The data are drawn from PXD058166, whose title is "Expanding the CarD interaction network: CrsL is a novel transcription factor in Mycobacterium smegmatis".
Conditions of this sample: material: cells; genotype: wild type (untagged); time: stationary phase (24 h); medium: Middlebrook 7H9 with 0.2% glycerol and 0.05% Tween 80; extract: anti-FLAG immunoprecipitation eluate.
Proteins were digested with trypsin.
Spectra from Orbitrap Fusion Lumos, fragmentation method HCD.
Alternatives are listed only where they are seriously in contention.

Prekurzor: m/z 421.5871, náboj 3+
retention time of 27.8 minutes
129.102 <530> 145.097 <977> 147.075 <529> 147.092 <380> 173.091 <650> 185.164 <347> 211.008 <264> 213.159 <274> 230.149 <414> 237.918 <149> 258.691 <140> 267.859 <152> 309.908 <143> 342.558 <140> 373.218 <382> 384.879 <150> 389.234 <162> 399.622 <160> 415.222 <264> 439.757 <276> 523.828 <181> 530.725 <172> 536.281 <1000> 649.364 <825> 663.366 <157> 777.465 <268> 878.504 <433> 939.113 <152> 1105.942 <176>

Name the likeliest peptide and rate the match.
TAVLTKLYPTR (prob. 0.99)

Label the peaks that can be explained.
373.218: y3 | 536.281: y4 | 649.364: y5 | 777.465: y6 | 389.234: y6++ | 878.504: y7 | 439.757: y7++ | 173.091: b2 | 145.097: a2 | 185.164: int VL-CO | 213.159: int VL | 230.149: int TK